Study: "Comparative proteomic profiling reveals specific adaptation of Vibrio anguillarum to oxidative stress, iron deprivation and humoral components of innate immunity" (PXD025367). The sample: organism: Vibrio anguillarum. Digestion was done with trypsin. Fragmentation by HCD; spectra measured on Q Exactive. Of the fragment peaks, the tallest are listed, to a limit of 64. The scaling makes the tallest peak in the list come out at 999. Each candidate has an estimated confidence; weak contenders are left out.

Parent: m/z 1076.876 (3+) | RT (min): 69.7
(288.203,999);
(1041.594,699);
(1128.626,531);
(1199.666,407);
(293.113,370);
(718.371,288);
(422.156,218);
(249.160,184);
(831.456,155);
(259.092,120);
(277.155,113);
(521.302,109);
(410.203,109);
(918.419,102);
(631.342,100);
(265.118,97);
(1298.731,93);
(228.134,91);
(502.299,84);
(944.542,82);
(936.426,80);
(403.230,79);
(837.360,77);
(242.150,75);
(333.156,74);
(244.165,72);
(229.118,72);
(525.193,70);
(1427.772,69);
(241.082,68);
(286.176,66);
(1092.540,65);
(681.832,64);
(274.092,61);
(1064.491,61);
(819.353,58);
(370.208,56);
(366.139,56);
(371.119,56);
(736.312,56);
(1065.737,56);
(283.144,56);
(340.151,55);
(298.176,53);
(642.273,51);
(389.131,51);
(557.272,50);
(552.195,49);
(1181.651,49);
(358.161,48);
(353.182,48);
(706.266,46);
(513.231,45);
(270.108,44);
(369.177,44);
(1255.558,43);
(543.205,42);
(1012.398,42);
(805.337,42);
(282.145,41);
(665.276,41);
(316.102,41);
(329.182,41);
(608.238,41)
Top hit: IYEGSDATVQLQGFYEEVASPLLSEVDLR
Estimated confidence: 0.99
Other candidates: nothing close
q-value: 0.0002; Order not shown by the fragments: I1-Y2, E3-D6, L11-E16, L28-R29
Peak assignments:
(288.203,999) [y2];
(1041.594,699) [y9];
(1128.626,531) [y10];
(1199.666,407) [y11];
(293.113,370) [int(YE)];
(718.371,288) [y6];
(422.156,218) [int(YEE)];
(249.160,184) [a2];
(831.456,155) [y7];
(259.092,120) [int(EE)];
(277.155,113) [b2];
(521.302,109) [y9²⁺];
(410.203,109) [none];
(918.419,102) [b9-H2O];
(631.342,100) [y5];
(265.118,97) [int(YE-CO)];
(1298.731,93) [y12];
(228.134,91) [int(VQ)];
(502.299,84) [y4];
(944.542,82) [y8];
(936.426,80) [b9];
(403.230,79) [y3];
(837.360,77) [b8];
(242.150,75) [int(QL)];
(333.156,74) [int(QGF)];
(244.165,72) [none];
(229.118,72) [int(EV)];
(525.193,70) [none];
(1427.772,69) [y13];
(241.082,68) [int(EE-H2O)];
(286.176,66) [none];
(1092.540,65) [none];
(681.832,64) [none];
(274.092,61) [none];
(1064.491,61) [b10];
(819.353,58) [b8-H2O];
(370.208,56) [int(QLQ)];
(366.139,56) [none];
(371.119,56) [none];
(736.312,56) [b7];
(1065.737,56) [none];
(283.144,56) [none];
(340.151,55) [int(EEV-H2O)];
(298.176,53) [int(SPL)];
(642.273,51) [none];
(389.131,51) [int(EGSD)];
(557.272,50) [none];
(552.195,49) [none];
(1181.651,49) [y11-H2O];
(358.161,48) [int(EEV)];
(353.182,48) [none];
(706.266,46) [none];
(513.231,45) [none];
(270.108,44) [none];
(369.177,44) [none];
(1255.558,43) [none];
(543.205,42) [none];
(1012.398,42) [none];
(805.337,42) [none];
(282.145,41) [none];
(665.276,41) [b6];
(316.102,41) [none];
(329.182,41) [int(TVQ)];
(608.238,41) [none]